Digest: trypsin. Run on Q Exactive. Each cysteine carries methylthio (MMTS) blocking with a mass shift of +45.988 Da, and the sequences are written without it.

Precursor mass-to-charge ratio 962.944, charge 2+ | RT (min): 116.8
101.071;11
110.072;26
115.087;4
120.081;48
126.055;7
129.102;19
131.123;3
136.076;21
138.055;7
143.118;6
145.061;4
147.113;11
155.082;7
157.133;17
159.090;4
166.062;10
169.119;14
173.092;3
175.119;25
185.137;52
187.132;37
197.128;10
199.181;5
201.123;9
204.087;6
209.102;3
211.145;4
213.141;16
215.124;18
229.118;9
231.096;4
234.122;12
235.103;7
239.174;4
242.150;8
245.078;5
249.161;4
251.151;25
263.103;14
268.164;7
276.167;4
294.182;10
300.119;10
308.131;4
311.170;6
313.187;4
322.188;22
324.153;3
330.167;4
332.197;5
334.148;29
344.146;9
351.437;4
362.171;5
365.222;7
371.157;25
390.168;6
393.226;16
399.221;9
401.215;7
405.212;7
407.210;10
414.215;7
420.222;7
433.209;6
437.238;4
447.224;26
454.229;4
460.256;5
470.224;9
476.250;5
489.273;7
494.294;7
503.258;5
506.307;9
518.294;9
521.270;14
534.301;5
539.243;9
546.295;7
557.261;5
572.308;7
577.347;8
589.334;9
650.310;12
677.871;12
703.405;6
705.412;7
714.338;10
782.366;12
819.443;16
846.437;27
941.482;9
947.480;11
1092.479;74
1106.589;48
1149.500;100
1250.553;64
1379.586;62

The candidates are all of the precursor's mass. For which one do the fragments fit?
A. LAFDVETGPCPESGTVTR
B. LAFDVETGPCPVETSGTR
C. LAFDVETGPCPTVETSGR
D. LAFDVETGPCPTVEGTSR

Chosen: B (LAFDVETGPCPVETSGTR). Number of matched b and y ions: 10 for A, 13 for B, 10 for C and 10 for D.

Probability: 99%
Marked peaks:
- y1, 175.12
- y2, 276.17
- y4, 420.22
- y5, 521.27
- y6, 650.31
- y8, 846.44
- y10, 1092.48
- y11, 1149.50
- y12, 1250.55
- y13, 1379.59
- b3, 332.20
- b4, 447.22
- b5, 546.30
- y5-H2O, 503.26
- a2, 157.13
- VET internal, 330.17
- DVE internal, 344.15
- FDV internal, 362.17
- AFDV internal, 433.21
- immonium F, 120.08